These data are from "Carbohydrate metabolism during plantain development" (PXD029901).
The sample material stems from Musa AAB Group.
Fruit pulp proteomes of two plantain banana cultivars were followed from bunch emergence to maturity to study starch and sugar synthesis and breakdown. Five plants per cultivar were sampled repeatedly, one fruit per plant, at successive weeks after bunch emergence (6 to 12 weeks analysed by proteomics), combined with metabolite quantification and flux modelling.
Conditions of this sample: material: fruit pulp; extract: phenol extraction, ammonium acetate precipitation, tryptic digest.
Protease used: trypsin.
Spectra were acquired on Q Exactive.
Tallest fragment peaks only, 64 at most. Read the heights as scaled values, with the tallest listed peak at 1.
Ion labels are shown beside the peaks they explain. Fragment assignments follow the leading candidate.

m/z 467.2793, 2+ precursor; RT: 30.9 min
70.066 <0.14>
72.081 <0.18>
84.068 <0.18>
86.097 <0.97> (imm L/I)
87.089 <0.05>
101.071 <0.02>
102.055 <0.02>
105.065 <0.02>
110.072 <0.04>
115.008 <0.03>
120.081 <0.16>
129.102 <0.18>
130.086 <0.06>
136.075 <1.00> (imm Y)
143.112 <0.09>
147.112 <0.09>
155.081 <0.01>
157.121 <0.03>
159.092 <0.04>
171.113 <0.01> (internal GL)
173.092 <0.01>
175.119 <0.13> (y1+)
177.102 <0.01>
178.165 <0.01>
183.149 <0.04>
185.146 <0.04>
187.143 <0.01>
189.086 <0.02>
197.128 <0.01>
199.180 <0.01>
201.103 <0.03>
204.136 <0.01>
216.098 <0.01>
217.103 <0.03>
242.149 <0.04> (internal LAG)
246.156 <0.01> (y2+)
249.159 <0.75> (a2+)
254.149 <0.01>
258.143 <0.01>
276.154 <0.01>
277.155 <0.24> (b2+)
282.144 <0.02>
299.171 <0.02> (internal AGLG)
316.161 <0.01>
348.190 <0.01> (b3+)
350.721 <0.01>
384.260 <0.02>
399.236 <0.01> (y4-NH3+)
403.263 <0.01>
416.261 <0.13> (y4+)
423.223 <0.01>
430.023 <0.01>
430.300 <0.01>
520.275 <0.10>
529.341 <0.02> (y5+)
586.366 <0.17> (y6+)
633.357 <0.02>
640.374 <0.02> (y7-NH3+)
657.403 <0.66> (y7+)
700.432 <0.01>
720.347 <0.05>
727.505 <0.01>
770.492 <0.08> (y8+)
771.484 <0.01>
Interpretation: YLAGLGIAR
Estimated confidence: 0.99
Modifications: none; Chemical formula: C43H72N12O11; Calculated monoisotopic mass: 932.5444 Da; Matched intensity: 69%; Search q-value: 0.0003; Measured neutral mass: 932.544 Da